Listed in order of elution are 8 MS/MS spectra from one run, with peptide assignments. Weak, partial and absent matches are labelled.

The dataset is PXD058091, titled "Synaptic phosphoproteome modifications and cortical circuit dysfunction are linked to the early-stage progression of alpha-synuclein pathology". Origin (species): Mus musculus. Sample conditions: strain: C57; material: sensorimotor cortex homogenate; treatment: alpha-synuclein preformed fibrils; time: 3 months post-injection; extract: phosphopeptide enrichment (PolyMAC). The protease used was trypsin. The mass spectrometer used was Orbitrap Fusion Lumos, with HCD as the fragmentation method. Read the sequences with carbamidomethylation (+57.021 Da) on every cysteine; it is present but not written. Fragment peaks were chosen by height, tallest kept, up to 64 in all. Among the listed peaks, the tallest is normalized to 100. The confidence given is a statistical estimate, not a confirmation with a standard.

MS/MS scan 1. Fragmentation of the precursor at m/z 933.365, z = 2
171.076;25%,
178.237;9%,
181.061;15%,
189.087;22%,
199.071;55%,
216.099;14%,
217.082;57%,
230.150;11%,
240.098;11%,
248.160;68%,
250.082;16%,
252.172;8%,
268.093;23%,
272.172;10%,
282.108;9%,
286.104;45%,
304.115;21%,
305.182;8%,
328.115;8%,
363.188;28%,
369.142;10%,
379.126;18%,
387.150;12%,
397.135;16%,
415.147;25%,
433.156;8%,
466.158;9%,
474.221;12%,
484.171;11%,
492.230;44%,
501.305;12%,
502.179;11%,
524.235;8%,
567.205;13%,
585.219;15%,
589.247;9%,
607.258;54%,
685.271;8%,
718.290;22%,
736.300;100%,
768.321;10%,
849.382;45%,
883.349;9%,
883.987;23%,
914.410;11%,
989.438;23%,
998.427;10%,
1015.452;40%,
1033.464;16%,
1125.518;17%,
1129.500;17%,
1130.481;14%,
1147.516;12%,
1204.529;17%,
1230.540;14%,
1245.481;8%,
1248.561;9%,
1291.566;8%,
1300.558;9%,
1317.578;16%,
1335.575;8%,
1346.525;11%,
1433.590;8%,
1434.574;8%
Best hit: ESSESTNT(ph)TIEDEDTK - probable; alternatively ESSESTNTT(ph)IEDEDTK - unlikely
The peaks do not settle the modification site.
Explained intensity: 57%
Bonds covered: 11 of 15
Protein match: Calcium/calmodulin-dependent protein kinase type II subunit alpha (Camk2a, P11798)
Observed mass: 1864.715 Da
Fragment annotation for the leading candidate: 189.087 is a2 | 199.071 is b2-18 | 216.099 is internal TN | 217.082 is b2 | 230.150 is y2-18 | 248.160 is y2 | 286.104 is b3-18 | 304.115 is b3 | 363.188 is y3 | 415.147 is b4-18 | 433.156 is b4 | 474.221 is y4-18 | 492.230 is y4 | 502.179 is b5-18 | 589.247 is y5-18 | 607.258 is y5 | 718.290 is y6-18 | 736.300 is y6 | 849.382 is y7 | 1033.464 is y9-98 | 1147.516 is y10-98 | 1245.481 is y10 | 1248.561 is y11-98 | 1346.525 is y11

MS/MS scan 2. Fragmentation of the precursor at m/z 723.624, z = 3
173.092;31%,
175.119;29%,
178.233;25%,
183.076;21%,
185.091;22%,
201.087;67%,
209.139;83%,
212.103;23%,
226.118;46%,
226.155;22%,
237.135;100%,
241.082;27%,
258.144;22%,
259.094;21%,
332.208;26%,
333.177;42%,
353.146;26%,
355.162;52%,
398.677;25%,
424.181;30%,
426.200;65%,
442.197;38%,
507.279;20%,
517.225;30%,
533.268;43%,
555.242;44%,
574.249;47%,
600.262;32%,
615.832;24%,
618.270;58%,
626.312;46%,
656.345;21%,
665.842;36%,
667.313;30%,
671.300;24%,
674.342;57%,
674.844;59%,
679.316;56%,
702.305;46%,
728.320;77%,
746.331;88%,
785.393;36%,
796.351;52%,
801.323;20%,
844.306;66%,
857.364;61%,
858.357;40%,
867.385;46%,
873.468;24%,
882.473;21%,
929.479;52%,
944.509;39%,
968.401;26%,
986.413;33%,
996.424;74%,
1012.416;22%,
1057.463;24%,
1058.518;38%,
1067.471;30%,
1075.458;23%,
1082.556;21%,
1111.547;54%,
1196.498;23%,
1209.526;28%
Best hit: GPSEAPQEAEAEEGATS(ph)DGEK - probable; alternatively GPSEAPQEAEAEEGAT(ph)SDGEK - unlikely
The peaks do not settle the modification site.
Explained intensity: 33%
Bonds covered: 9 of 20
Protein match: A-kinase anchor protein 12 (Akap12, Q9WTQ5)
Observed mass: 2167.850 Da
Fragment annotation for the leading candidate: 258.144 is y2-18 | 333.177 is y3 | 353.146 is b4-18 | 355.162 is internal PQE | 424.181 is b5-18 | 426.200 is internal EAPQ | 442.197 is b5 | 517.225 is y5-98 | 555.242 is internal PQEAE | 618.270 is y6-98 | 667.313 is b7 | 746.331 is y8-98 | 796.351 is b8 | 844.306 is y8 | 867.385 is b9 | 996.424 is b10 | 1067.471 is b11 | 1075.458 is y11-98 | 1196.498 is b12

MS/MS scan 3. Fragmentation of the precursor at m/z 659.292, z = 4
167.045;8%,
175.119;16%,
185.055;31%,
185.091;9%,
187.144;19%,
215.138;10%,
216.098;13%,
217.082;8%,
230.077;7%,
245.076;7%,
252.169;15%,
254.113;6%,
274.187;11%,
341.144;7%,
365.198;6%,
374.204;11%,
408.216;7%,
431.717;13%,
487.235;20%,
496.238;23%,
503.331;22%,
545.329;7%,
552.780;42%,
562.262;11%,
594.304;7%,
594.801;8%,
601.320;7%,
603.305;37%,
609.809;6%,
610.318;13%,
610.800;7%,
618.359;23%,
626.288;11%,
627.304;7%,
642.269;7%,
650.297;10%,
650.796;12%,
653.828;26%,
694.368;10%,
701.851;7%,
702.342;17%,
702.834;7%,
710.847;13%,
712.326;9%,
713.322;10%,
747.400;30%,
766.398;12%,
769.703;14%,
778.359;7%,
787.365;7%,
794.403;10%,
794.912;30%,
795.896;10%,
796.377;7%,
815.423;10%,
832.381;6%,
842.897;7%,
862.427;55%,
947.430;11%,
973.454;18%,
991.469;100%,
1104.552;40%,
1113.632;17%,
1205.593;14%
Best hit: NDGVKESSES(ph)TNTTIEDEDTKVR - possible; alternatively NDGVKESS(ph)ESTNTTIEDEDTKVR - unlikely; alternatively NDGVKES(ph)SESTNTTIEDEDTKVR - unlikely; alternatively NDGVKESSEST(ph)NTTIEDEDTKVR - unlikely
The peaks do not settle the modification site.
Protein match: Calcium/calmodulin-dependent protein kinase type II subunit alpha (Camk2a, P11798)
Observed mass: 2633.139 Da
Fragment annotation for the leading candidate: 175.119 is y1 | 187.144 is internal TI-28 | 215.138 is internal TI | 216.098 is internal TN | 217.082 is internal ES | 230.077 is b2 | 245.076 is internal ED | 252.169 is y4^2 | 274.187 is y2 | 365.198 is y6-18^2 | 374.204 is y6^2 | 431.717 is y7^2 | 487.235 is y8-18^2 | 496.238 is y8^2 | 503.331 is y4 | 552.780 is y9^2 | 594.304 is y10-18^2 | 594.801 is y10-18^2 13C | 603.305 is y10^2 | 618.359 is y5 | 653.828 is y11^2 | 701.851 is y12-18^2 | 702.342 is y12-17^2 | 710.847 is y12^2 | 712.326 is b7-18 | 747.400 is y6 | 862.427 is y7 | 947.430 is y17-98^2 | 973.454 is y8-18 | 991.469 is y8 | 1104.552 is y9 | 1205.593 is y10

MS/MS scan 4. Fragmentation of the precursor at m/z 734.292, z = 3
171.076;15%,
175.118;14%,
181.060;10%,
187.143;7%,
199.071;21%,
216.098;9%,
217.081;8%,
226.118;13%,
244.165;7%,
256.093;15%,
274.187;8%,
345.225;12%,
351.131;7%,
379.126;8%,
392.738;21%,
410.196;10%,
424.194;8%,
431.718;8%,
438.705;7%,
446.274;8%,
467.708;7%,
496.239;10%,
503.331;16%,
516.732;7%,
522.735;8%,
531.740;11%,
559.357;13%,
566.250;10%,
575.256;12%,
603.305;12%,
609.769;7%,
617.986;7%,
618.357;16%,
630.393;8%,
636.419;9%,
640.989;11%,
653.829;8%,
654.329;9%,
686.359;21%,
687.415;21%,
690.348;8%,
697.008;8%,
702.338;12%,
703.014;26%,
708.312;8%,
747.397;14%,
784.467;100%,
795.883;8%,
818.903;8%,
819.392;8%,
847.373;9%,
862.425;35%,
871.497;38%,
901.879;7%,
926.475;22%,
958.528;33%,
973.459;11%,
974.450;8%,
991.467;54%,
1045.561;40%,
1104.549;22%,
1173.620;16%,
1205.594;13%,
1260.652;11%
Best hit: ESS(ph)ES(ph)TNTTIEDEDTKVR - possible; alternatively ESS(ph)EST(ph)NTTIEDEDTKVR - unlikely; alternatively ES(ph)SES(ph)TNTTIEDEDTKVR - unlikely; alternatively ES(ph)SEST(ph)NTTIEDEDTKVR - unlikely
The peaks do not settle the modification site.
Protein match: Calcium/calmodulin-dependent protein kinase type II subunit alpha (Camk2a, P11798)
Observed mass: 2199.854 Da
Fragment annotation for the leading candidate: 175.118 is y1 | 199.071 is b2-18 | 217.081 is b2 | 274.187 is y2 | 431.718 is y7^2 | 496.239 is y8^2 | 503.331 is y4 | 603.305 is y10^2 | 618.357 is y5 | 653.829 is y11^2 | 654.329 is y11^2 13C | 702.338 is y12-17^2 | 747.397 is y6 | 795.883 is y14-98^2 | 862.425 is y7 | 973.459 is y8-18 | 974.450 is y8-17 | 991.467 is y8 | 1104.549 is y9 | 1205.594 is y10

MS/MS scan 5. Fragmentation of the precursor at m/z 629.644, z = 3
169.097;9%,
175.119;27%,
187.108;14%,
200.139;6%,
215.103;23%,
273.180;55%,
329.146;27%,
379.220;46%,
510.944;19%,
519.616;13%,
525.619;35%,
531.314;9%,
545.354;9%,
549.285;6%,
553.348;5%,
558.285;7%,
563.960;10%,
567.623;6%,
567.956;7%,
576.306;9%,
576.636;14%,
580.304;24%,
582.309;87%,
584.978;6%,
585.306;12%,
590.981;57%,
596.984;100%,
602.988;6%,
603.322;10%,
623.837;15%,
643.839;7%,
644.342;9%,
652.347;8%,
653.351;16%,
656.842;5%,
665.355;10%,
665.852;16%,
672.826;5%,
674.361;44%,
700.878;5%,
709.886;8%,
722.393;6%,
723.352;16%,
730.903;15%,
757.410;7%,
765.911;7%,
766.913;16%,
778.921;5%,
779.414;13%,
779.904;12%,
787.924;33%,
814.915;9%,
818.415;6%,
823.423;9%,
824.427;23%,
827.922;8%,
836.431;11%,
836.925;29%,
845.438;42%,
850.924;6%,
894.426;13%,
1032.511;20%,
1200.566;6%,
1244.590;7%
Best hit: VDNLTYRTS(ph)PDTLRR - probable; alternatively VDNLTYRT(ph)SPDTLRR - unlikely
The peaks do not settle the modification site.
Explained intensity: 45%
Bonds covered: 8 of 14
Protein match: Serine/arginine-rich splicing factor 2 (Srsf2, Q62093)
Observed mass: 1885.910 Da
Fragment annotation for the leading candidate: 175.119 is y1 | 187.108 is a2 | 215.103 is b2 | 273.180 is y4^2 | 329.146 is b3 | 379.220 is y6^2 | 545.354 is y4 | 596.984 is precursor-98^3 | 623.837 is y10-98^2 | 672.826 is y10^2 | 674.361 is y11-98^2 | 723.352 is y11^2 | 730.903 is y12-98^2 | 787.924 is y13-98^2 | 845.438 is y14-98^2 | 894.426 is y14^2 | 1032.511 is b9-98 | 1244.590 is b11-98

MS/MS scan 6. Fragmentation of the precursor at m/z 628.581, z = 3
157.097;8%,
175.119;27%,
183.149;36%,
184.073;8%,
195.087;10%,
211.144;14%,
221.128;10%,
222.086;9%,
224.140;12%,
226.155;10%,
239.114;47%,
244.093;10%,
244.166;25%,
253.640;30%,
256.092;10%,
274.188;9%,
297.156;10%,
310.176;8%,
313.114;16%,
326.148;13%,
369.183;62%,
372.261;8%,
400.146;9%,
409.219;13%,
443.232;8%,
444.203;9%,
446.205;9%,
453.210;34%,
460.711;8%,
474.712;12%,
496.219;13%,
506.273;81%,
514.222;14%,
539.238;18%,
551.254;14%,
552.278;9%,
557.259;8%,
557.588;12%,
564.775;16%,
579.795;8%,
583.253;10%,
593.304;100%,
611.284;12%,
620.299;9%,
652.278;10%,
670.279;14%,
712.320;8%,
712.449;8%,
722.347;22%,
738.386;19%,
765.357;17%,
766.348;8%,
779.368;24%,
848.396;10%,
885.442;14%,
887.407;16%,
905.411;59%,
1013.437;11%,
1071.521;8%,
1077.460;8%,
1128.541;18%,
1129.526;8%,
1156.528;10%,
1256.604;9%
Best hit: THSTSS(ph)SIGS(ph)GESPFSR - possible; alternatively THSTSSS(ph)IGS(ph)GESPFSR - unlikely; alternatively THSTS(ph)SSIGS(ph)GESPFSR - unlikely; alternatively THST(ph)SSSIGS(ph)GESPFSR - unlikely
The peaks do not settle the modification site.
Protein match: Protein NDRG3 (Ndrg3, Q9QYF9)
Observed mass: 1882.721 Da
Fragment annotation for the leading candidate: 175.119 is y1 | 239.114 is b2 | 253.640 is y4^2 | 297.156 is y5^2 | 326.148 is b3 | 409.219 is y3 | 453.210 is y9-98^2 | 496.219 is b5-18 | 506.273 is y4 | 514.222 is b5 | 593.304 is y5 | 670.279 is b7-98 | 722.347 is y6 | 779.368 is y7 | 848.396 is y8-98 | 905.411 is y9-98

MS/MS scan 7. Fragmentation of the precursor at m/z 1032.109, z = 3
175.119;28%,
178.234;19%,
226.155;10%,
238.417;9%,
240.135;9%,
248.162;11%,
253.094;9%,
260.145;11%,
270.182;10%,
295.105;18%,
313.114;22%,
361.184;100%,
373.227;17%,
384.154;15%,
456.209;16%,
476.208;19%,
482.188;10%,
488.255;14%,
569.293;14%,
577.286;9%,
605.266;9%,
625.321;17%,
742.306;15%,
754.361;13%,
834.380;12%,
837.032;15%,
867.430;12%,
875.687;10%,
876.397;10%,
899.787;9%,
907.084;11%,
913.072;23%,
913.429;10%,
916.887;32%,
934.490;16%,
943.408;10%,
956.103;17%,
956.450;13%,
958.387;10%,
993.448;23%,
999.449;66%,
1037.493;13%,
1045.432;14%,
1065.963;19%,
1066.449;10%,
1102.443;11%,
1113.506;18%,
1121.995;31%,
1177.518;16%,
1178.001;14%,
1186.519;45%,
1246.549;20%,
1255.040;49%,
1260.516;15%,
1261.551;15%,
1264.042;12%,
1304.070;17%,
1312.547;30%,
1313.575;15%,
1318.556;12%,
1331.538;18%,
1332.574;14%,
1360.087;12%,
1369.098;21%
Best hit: MKLDHELS(ph)LDRESEAGTGSSEHEDGER - probable
Explained intensity: 52%
Bonds covered: 16 of 26
Protein match: DmX-like protein 2 (Dmxl2, Q8BPN8)
Observed mass: 3093.305 Da
Fragment annotation: 175.119 is y1 | 253.094 is internal DH | 260.145 is b2 | 361.184 is y3 | 373.227 is b3 | 476.208 is y4 | 488.255 is b4 | 625.321 is b5 | 742.306 is y6 | 754.361 is b6 | 867.430 is b7 | 916.887 is y17^2 | 958.387 is y8 | 999.449 is precursor-98^3 | 1045.432 is y9 | 1102.443 is y10 | 1121.995 is y21-98^2 | 1186.519 is y22-98^2 | 1255.040 is y23-98^2 | 1260.516 is y12 | 1312.547 is y24-98^2 | 1318.556 is b24-98^2 | 1331.538 is y13 | 1369.098 is y25-98^2

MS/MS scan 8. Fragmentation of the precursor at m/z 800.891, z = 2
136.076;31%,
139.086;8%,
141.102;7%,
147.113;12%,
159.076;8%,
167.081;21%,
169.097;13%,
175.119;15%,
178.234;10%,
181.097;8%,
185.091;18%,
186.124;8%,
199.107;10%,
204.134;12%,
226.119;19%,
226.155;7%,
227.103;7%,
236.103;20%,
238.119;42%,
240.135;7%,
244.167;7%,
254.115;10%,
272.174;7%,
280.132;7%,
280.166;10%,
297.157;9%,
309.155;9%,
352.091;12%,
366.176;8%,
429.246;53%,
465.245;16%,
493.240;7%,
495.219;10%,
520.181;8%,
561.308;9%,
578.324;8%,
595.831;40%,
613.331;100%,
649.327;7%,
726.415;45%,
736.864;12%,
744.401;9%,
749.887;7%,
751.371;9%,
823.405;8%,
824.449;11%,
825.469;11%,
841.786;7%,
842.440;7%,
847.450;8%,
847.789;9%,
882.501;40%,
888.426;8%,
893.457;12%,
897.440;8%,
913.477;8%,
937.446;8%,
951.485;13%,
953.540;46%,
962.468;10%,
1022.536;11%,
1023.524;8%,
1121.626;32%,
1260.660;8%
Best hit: GAPSS(ph)PAAGVLPSPQGK - probable
Explained intensity: 53%
Bonds covered: 10 of 16
Protein match: Nucleoporin NUP188 (Nup188, Q6ZQH8)
Observed mass: 1599.767 Da
Fragment annotation: 141.102 is internal AP-28 | 147.113 is y1 | 167.081 is internal PS-18 | 169.097 is internal AP | 185.091 is internal PS | 186.124 is y2-18 | 204.134 is y2 | 226.119 is b3 | 240.135 is internal PAA | 297.157 is internal PAAG | 352.091 is internal PSS(ph) | 429.246 is y4 | 520.181 is internal PSS(ph)PA | 595.831 is y13-98^2 | 613.331 is y6 | 726.415 is y7 | 736.864 is y15^2 | 882.501 is y9 | 953.540 is y10 | 1121.626 is y12